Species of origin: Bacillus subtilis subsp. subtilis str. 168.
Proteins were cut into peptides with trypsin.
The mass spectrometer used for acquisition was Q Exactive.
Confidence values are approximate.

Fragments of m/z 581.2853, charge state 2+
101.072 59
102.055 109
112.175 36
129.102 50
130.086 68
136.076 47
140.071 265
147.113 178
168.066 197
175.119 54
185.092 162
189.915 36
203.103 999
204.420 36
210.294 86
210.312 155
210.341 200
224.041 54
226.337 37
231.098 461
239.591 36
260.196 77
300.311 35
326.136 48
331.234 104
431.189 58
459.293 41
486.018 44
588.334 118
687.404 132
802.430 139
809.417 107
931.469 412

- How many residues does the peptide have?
  Peptide length = 10 residues.

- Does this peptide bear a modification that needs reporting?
  No, there is none to report.

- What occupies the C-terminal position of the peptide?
  Lysine [K].

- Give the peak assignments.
  147.113 = y1; 260.196 = y2; 331.234 = y3; 459.293 = y4; 588.334 = y5; 687.404 = y6; 802.430 = y7; 931.469 = y8; 231.098 = b2; 129.102 = y1-H2O; 130.086 = y1-NH3; 203.103 = a2; 101.072 = imm(Q); 102.055 = imm(E)

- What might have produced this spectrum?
  TEEDVEQALK
Confidence in the match: confident

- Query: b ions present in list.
  b2.

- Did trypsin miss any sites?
  No.

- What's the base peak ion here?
  It is a2 at m/z 203.103: the first 2 residues (TE), charge 1+, minus CO.